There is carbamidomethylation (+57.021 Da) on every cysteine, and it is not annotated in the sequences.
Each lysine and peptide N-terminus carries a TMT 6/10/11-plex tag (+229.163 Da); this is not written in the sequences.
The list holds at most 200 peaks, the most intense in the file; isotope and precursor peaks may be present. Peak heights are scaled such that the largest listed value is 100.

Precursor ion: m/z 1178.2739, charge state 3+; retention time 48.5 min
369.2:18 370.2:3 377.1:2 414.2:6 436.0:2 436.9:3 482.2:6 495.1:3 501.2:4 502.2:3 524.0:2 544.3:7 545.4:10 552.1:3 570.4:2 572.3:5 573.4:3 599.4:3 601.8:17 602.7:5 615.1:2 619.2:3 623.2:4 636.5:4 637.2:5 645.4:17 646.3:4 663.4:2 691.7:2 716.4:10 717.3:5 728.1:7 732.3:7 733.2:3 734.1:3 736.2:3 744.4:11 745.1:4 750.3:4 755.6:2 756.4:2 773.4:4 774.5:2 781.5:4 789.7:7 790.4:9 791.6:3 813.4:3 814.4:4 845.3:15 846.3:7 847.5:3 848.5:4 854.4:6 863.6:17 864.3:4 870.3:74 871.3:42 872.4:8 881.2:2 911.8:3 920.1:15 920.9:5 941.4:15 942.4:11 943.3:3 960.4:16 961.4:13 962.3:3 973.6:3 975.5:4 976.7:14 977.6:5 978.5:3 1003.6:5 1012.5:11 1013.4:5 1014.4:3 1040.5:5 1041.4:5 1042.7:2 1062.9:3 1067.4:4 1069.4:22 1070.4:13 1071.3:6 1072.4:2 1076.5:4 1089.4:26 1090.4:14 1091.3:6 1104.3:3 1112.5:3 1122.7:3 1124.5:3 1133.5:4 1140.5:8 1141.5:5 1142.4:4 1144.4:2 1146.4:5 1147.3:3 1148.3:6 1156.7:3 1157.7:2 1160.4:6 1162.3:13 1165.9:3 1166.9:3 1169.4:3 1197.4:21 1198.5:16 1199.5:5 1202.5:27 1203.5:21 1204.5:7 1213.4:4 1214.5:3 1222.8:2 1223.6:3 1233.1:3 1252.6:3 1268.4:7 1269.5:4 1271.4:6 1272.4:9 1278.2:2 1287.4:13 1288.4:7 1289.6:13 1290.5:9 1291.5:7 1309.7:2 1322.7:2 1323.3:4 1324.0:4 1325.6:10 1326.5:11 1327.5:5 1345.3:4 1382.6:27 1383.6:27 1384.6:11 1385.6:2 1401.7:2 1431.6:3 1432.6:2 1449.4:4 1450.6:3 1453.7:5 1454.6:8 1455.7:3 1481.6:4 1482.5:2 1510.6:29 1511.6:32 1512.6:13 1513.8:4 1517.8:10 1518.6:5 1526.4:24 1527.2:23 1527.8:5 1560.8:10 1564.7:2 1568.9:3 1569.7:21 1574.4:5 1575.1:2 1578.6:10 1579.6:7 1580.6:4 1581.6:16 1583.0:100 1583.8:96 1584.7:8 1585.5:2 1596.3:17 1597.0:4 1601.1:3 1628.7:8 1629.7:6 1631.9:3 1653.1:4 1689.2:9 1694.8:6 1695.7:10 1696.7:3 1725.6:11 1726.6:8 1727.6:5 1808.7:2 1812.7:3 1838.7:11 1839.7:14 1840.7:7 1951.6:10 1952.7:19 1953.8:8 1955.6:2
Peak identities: y3 +PPR at 369.2 | y4 +L at 482.2 | y5 +H at 619.2 | y6 +P at 716.4 | y8 +PG at 870.3 | y9 +A at 941.4 | y10 +A at 1012.5 | y11 +G at 1069.4 | y12 +A at 1140.5 | y13 +G at 1197.4 | y14 +A at 1268.4 | y15 +G at 1325.6 | y16 +G at 1382.6 | y17 +A at 1453.7 | y18 +G at 1510.6 | y19 +A at 1581.6 | y20 +L at 1694.8 | y25^2 at 1165.9 | b2 +IA at 414.2 | b3 +S at 501.2 | b4 +A at 572.3 | b5 +C at 732.3 | b6 +L at 845.3 | b7 +D at 960.4 | b8 +E at 1089.4 | b8^2 at 545.4 | b9 +L at 1202.5 | b9^2 at 601.8 | b10 +S at 1289.6 | b12 +CE at 1578.6 | b13 +F at 1725.6 | b14 +L at 1838.7 | b30^2 at 1526.4 | b31^2 +L at 1583.0 | y27^2 or b25-H2O^2 at 1287.4 | y3+i at 370.2 | y6+i at 717.3 | b5+i at 733.2 | b6+i at 846.3 | y8+i at 871.3 | y10+i at 1013.4 | y11+i at 1070.4 | b8+i at 1090.4 | y12+i at 1141.5 | y13+i at 1198.5 | b9+i at 1203.5 | y14+i at 1269.5 | b10+i at 1290.5 | y15+i at 1326.5 | y16+i at 1383.6 | y18+i at 1511.6 | b12+i at 1579.6 | b13+i at 1726.6 | b14+i at 1839.7
Candidate: IASACLDELSCEFLLAGAGGAGAGAAPGPHLPPR (99%)
PTMs: only the fixed ones
Mass error: +5.5 ppm
Share of listed intensity explained: 50%
Cleavages seen: 28 of 33
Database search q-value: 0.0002
Taxon: Homo sapiens
Measured neutral mass: 3531.800 Da

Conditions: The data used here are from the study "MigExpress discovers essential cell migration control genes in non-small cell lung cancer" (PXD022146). The sample material stems from Homo sapiens. Recorded for this sample: material: cultured cells (cell lysate); medium: RPMI with 10% FBS. Proteins were digested with trypsin. Mass spectrometer: Orbitrap Fusion Lumos. Fragmentation method: CID. Fragment m/z values are accurate only to about 0.5.